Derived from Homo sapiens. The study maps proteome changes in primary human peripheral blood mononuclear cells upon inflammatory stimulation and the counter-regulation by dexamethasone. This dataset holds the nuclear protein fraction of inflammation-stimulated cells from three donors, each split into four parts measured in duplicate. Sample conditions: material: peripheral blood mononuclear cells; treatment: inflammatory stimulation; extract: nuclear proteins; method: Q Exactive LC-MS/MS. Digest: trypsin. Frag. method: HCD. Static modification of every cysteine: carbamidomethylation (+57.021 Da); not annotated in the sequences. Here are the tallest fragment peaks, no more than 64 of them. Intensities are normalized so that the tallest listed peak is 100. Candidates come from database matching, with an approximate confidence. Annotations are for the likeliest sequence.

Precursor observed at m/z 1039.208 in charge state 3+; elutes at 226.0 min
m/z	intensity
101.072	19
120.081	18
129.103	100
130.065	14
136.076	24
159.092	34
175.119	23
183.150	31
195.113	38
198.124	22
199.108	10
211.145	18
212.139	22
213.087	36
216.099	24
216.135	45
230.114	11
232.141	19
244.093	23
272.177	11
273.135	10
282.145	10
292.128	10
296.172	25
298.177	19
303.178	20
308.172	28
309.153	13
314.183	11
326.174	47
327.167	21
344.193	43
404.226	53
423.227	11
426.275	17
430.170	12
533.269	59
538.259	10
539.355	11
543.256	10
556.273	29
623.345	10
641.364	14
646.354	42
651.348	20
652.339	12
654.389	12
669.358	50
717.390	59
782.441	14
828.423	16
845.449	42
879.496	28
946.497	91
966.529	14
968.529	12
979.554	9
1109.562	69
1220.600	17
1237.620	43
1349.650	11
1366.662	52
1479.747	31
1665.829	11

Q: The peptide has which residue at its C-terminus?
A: Arginine, R.

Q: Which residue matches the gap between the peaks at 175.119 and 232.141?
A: Gap 57.022: glycine (G), residue mass 57.021.

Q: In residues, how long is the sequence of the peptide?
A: 27 residues.

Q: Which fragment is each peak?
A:
- 175.119: y1
- 232.141: y2
- 303.178: y3
- 404.226: y4
- 533.269: y5
- 646.354: y6
- 717.390: y7
- 845.449: y8
- 423.227: y8++
- 946.497: y9
- 1109.562: y10
- 1237.620: y11
- 1366.662: y12
- 1479.747: y13
- 1665.829: y14
- 216.135: b2
- 344.193: b3
- 556.273: b5
- 669.358: b6
- 879.496: b8
- 966.529: b9
- 828.423: y8-NH3
- 1220.600: y11-NH3
- 198.124: b2-H2O
- 199.108: b2-NH3
- 327.167: b3-NH3
- 538.259: b5-H2O
- 651.348: b6-H2O
- 326.174: b6-H2O++
- 641.364: a6
- 183.150: internal LP-CO
- 211.145: internal LP
- 213.087: internal PD
- 216.099: internal SQ
- 230.114: internal TQ
- 244.093: internal DQ
- 292.128: internal QY
- 298.177: internal PIS
- 426.275: internal PISK
- 430.170: internal DQW
- 539.355: internal PISKI
- 543.256: internal IDQW
- 623.345: internal PDLPIS
- 101.072: Imm-Q
- 136.076: Imm-Y
- 159.092: Imm-W

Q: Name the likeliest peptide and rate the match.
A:
  KSQPDLPISKIDQWLEQYTQAIETAGR - confident, 99%

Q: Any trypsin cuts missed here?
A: Total missed: 2 (after K1 and K10).